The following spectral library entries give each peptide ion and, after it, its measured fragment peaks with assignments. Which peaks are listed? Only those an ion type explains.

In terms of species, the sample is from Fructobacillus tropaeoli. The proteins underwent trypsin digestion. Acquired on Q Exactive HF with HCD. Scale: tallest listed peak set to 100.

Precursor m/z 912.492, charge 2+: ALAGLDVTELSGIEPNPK
455.262 / 100% (y4)
86.097 / 88% (immonium L/I)
313.186 / 59% (b4)
185.128 / 54% (b2)
244.165 / 51% (y2)
357.174 / 37% (internal-AGLD)
157.133 / 36% (a2)
398.274 / 27% (a5)
70.066 / 27% (immonium P)
72.081 / 25% (immonium V)
242.149 / 22% (internal-LAG)
286.139 / 19% (internal-GLD)
256.165 / 16% (b3)
129.102 / 15% (y1-H2O)
584.305 / 15% (y5)
312.155 / 13% (internal-VTE-H2O)
285.191 / 13% (a4)
541.298 / 13% (b6)
566.292 / 13% (y5-H2O)
426.270 / 12% (b5)
84.081 / 12% (immonium K-NH3)
212.103 / 11% (internal-PN)
355.231 / 11% (internal-LAGL)
754.399 / 9% (y7)
341.182 / 9% (y3-NH3)
129.066 / 9% (internal-AG)
226.154 / 8% (y2-H2O)
130.086 / 8% (y1-NH3)
330.163 / 7% (internal-VTE)
Estimated confidence: 99%

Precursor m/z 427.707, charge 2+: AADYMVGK
115.087 / 100% (a2)
143.081 / 51% (b2)
204.134 / 41% (y2)
303.202 / 31% (y3)
72.081 / 31% (immonium V)
279.097 / 28% (internal-DY)
410.138 / 19% (internal-DYM)
129.102 / 17% (y1-H2O)
434.242 / 15% (y4)
147.113 / 13% (y1)
136.076 / 13% (immonium Y)
84.081 / 12% (immonium K-NH3)
712.329 / 11% (y6)
597.306 / 11% (y5)
251.103 / 11% (internal-DY-CO)
258.108 / 10% (b3)
186.123 / 9% (y2-H2O)
350.134 / 8% (internal-ADY)
104.053 / 8% (immonium M)
295.112 / 7% (internal-YM)
130.086 / 5% (y1-NH3)
187.072 / 5% (internal-AD)
267.116 / 4% (internal-YM-CO)
159.076 / 3% (internal-AD-CO)
481.175 / 3% (internal-ADYM)
783.371 / 2% (y7)
187.107 / 2% (y2-NH3)
231.117 / 2% (internal-MV)
88.040 / 2% (immonium D)
101.108 / 2% (immonium K)
288.135 / 1% (internal-MVG)
509.205 / 1% (internal-DYMV)
285.194 / 1% (y3-H2O)
Estimated confidence: 99%

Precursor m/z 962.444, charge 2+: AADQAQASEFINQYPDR
387.199 / 100% (y3)
244.093 / 53% (internal-DQ)
175.119 / 44% (y1)
386.166 / 41% (b4)
457.203 / 36% (b5)
315.129 / 32% (internal-ADQ)
550.262 / 30% (y4)
143.082 / 28% (b2)
258.109 / 24% (b3)
200.103 / 21% (internal-QA)
101.071 / 20% (immonium Q)
440.176 / 18% (b5-NH3)
792.363 / 12% (y6)
115.087 / 12% (a2)
439.193 / 12% (b5-H2O)
429.208 / 9% (a5)
369.139 / 9% (b4-NH3)
585.259 / 9% (b6)
271.138 / 9% (internal-AQA)
370.173 / 8% (y3-NH3)
678.315 / 8% (y5)
84.045 / 8% (immonium E-H2O)
368.155 / 6% (b4-H2O)
656.296 / 6% (b7)
568.234 / 6% (b6-NH3)
172.108 / 6% (internal-QA-CO)
328.161 / 5% (internal-QAQ)
358.171 / 4% (a4)
187.071 / 4% (internal-AD)
443.186 / 4% (internal-DQAQ)
567.254 / 4% (b6-H2O)
70.066 / 4% (immonium P)
290.145 / 4% (y2)
Estimated confidence: 99%